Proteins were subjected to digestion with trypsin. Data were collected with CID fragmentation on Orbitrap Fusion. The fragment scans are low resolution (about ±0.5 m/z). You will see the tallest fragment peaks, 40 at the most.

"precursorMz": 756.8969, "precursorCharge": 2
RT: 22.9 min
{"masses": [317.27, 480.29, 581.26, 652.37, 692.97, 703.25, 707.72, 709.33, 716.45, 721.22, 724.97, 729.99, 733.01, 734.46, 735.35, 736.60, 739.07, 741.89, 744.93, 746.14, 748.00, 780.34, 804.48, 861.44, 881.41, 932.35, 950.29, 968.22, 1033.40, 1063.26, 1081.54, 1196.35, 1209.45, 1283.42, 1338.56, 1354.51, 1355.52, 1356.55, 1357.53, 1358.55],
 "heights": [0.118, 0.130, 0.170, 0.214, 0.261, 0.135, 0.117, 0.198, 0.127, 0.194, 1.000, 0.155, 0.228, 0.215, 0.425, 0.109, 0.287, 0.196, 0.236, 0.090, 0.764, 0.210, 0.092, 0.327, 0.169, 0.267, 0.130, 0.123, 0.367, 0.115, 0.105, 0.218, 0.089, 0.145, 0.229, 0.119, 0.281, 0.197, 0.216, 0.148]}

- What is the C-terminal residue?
  Arginine, written R.

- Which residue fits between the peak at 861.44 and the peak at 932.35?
  Between the peaks lies a gap of 70.91, matching alanine (A), for which the residue mass is 71.04.

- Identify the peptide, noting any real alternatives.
  (tmt)-SYTAGATSLQER [high, 99%]

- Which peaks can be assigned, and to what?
  317.27 b1+, 480.29 b2+, 581.26 b3+, 652.37 b4+, 709.33 b5+, 748.00 prec-H2O++, 780.34 b6+, 804.48 y7+, 861.44 y8+, 881.41 b7+, 932.35 y9+, 950.29 b8-H2O+, 1033.40 y10+, 1081.54 b9+, 1196.35 y11+, 1209.45 b10+, 1338.56 b11+